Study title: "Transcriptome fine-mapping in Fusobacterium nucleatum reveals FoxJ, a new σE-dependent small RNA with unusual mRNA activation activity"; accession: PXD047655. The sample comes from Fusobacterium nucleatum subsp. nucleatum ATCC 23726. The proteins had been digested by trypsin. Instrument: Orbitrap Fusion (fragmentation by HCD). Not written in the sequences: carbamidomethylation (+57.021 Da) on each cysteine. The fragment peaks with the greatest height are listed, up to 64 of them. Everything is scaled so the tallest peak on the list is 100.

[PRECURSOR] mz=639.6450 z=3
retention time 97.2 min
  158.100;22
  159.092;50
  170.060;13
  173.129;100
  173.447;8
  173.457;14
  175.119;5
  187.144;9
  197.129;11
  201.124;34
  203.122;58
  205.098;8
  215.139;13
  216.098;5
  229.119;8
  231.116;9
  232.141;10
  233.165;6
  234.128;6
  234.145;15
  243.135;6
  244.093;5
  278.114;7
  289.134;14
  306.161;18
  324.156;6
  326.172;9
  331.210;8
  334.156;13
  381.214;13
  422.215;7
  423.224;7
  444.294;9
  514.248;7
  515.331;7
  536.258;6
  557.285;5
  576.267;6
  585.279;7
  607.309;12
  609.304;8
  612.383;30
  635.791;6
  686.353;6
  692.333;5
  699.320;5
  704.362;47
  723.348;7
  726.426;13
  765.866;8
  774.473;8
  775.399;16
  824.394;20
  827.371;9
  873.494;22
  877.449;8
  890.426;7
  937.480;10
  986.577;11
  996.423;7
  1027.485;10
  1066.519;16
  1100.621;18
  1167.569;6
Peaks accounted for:
| m/z | ion |
|---|---|
| 234.145 | y2 |
| 381.214 | y3 |
| 607.309 | y5 |
| 704.362 | y6 |
| 775.399 | y7 |
| 635.791 | y11^2+ |
| 692.333 | y12^2+ |
| 765.866 | y13^2+ |
| 201.124 | b2 |
| 686.353 | y6-H2O |
| 173.129 | a2 |
| 324.156 | PPE internal |
| 159.092 | imm W |
Plausible peptides:
1. SIWFINEHDAPPEFSK [confident]
PTMs: none
Elemental formula: C90H125N21O26
Calculated mass: 1915.9105 Da
Mass error: +1.4 ppm
Explained intensity: 36%
Bond coverage: 9 of 15
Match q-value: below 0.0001
Protein match: Glycosyltransferase, group 1 family protein (HMPREF0397_1952, D5RFG7)
Residues: 3-18
Organism: Fusobacterium nucleatum
Order not shown by the fragments: S1-I2, N6-D9, P12-E13, S15-K16
Probably co-isolated: MVYGGLGHNIFNPALVGR, charge 3, m/z 639.01; its peaks: y1 175.119, b2 231.116, y2 232.141, y3 331.210, y4 444.294, y5 515.331, y6 612.383, y7 726.426, y8 873.494, y9 986.577, y10 1100.621